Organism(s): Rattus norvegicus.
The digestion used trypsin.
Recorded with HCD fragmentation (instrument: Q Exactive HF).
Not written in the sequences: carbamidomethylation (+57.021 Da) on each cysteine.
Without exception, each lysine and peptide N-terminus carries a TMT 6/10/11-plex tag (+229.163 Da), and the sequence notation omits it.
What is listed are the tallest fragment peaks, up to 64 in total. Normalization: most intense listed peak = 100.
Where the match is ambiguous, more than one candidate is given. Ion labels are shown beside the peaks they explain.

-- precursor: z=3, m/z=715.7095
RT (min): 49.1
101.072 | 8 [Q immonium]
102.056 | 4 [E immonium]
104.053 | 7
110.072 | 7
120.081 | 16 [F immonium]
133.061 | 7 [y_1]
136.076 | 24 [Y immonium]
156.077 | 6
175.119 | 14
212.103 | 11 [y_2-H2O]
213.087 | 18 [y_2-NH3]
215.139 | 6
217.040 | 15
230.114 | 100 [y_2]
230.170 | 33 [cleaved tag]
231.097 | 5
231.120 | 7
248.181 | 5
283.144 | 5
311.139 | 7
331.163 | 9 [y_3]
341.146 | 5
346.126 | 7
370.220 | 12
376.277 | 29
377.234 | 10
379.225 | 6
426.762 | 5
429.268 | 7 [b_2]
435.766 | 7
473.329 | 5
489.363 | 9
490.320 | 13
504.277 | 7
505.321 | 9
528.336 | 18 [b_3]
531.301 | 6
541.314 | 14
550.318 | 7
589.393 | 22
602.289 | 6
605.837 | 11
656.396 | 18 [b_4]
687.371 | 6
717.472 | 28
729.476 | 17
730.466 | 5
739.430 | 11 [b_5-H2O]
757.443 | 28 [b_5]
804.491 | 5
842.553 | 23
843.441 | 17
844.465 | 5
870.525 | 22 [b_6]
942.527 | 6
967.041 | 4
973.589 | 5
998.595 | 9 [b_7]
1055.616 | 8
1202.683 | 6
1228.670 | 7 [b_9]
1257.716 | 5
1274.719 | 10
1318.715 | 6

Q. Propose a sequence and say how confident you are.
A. QAVQTIQTEYFYLTPN - 0.99

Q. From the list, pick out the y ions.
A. y1, y2 and y3.

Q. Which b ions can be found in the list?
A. b2, b3, b4, b5, b6, b7 and b9.